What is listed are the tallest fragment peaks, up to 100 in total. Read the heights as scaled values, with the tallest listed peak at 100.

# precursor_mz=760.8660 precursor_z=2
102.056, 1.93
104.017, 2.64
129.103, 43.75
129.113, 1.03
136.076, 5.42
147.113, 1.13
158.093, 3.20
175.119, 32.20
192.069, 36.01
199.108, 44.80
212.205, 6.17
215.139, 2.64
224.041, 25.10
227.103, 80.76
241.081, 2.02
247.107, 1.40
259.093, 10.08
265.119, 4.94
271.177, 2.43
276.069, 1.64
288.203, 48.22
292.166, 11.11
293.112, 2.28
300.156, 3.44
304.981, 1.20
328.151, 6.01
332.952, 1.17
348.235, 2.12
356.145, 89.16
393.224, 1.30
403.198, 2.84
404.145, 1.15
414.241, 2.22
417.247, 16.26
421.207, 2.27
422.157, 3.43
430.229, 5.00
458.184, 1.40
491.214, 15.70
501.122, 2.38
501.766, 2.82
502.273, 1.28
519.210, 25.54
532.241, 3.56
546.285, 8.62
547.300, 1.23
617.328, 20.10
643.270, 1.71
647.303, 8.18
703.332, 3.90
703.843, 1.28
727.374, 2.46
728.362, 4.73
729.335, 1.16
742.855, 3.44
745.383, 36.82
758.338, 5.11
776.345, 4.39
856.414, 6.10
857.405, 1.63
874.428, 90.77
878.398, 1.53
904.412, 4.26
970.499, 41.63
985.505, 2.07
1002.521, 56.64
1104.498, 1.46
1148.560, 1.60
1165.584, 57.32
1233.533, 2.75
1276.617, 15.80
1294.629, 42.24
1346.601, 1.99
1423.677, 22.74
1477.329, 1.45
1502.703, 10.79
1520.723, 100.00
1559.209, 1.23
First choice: PEEYKEQAEELR
Estimated confidence: 0.99
Mods: none; Precursor error: +1.3 ppm; Protein match: Elongation factor G (fusA, P80868); Residues: 200-211; Organism: Bacillus subtilis; Precursor neutral mass: 1519.717 Da; Residues whose order the peaks leave open: none
Marked peaks:
* 1520.72 = parent
* 874.43 = y7
* 356.15 = b3
* 227.10 = b2
* 1165.58 = y9
* 1002.52 = y8
* 288.20 = y2
* 199.11 = a2
* 1294.63 = y10
* 745.38 = y6
* 175.12 = y1
* 519.21 = b4
* 1423.68 = y11
* 617.33 = y5
* 417.25 = y3
* 1276.62 = y10-H2O
* 491.21 = a4
* 292.17 = internal YK
* 259.09 = internal EE
* 546.29 = y4
* 647.30 = b5
* 856.41 = y7-H2O
* 328.15 = a3
* 136.08 = imm(Y)
* 758.34 = b6-H2O
* 265.12 = internal EY-CO
* 728.36 = y6-NH3
* 776.35 = b6
* 904.41 = b7
* 703.33 = y11-H2O++
* 422.16 = internal EEY
* 158.09 = y1-NH3
* 403.20 = internal EYK-H2O
* 501.77 = y8++
* 1233.53 = b10
* 727.37 = y6-H2O
* 271.18 = y2-NH3
* 293.11 = internal EY
* 421.21 = internal EYK
* 985.51 = y8-NH3
* 241.08 = internal EE-H2O
* 1346.60 = b11
* 102.06 = imm(E)
* 857.41 = y7-NH3
* 1148.56 = y9-NH3
* 1104.50 = b9
* 404.15 = internal EEY-H2O
* 129.11 = imm(R)

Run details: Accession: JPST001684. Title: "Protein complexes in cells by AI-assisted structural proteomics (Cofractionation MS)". The specimen is from Bacillus subtilis subsp. subtilis str. 168. Sample details: strain: 168. Digestion protease: trypsin. The instrument used was Q Exactive.